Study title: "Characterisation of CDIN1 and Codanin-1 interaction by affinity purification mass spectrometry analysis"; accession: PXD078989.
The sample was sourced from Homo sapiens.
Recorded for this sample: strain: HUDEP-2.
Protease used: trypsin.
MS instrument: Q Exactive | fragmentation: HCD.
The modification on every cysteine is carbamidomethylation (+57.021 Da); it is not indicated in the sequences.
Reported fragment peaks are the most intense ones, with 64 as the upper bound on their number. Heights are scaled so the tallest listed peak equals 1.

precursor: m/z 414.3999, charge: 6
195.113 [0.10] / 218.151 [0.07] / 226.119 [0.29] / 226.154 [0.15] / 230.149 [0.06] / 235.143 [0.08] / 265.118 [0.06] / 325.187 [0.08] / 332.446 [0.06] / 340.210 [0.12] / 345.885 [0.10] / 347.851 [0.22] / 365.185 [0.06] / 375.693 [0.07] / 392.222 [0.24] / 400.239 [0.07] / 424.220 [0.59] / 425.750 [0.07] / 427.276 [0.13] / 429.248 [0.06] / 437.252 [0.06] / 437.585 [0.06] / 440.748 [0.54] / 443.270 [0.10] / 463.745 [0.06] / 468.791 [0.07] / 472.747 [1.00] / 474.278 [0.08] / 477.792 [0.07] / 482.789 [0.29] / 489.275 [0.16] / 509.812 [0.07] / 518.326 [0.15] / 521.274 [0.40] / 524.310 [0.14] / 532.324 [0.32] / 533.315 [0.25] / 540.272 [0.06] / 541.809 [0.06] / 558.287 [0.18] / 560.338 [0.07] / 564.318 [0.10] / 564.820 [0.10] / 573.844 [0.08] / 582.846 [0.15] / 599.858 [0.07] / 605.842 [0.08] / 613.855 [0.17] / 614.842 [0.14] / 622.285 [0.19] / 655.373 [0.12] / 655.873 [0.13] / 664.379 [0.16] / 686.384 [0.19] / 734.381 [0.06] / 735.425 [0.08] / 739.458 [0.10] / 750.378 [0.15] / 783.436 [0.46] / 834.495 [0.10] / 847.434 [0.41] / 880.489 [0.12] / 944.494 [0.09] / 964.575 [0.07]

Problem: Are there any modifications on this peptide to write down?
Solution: Yes. Present: oxidation on M20.

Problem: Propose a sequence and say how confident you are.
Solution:
1) TKGRPKAPQVYTIPPPKEQM[Oxidation]AK - almost certain, 99%

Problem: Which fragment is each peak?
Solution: y2 218.15 | y3 365.19 | y5 622.29 | y6 750.38 | y6²⁺ 375.69 | y7 847.43 | y7²⁺ 424.22 | y8 944.49 | y8²⁺ 472.75 | y9²⁺ 521.27 | y9³⁺ 347.85 | b2 230.15 | b4 443.27 | b7 739.46 | b9 964.58 | b9²⁺ 482.79 | b10²⁺ 532.32 | b11²⁺ 613.86 | b12²⁺ 664.38 | y4-CH4SO 429.25 | y5-CH4SO 558.29 | y6-CH4SO 686.38 | y7-CH4SO 783.44 | y7-CH4SO²⁺ 392.22 | y8-CH4SO 880.49 | y8-CH4SO²⁺ 440.75 | y8-H2O²⁺ 463.75 | y9-CH4SO²⁺ 489.28 | b9-NH3²⁺ 474.28 | b12-H2O²⁺ 655.37 | b12-NH3²⁺ 655.87 | int(PP) 195.11 | int(PQ) 226.12 | int(PK) 226.15 | int(YT) 265.12 | int(PQV) 325.19

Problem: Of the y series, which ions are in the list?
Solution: y2, y3, y5, y6, y7, y8 and y9.

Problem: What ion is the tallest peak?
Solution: That peak, m/z 472.747, is y8²⁺: the last 8 residues (PPKEQMAK), charge 2+.

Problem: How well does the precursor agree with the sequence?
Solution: By calculation the m/z is 414.4002, which means an error of -0.6 ppm.

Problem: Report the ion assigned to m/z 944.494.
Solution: The m/z 944.494 peak is y8, meaning the last 8 residues (PPKEQMAK), charge 1+.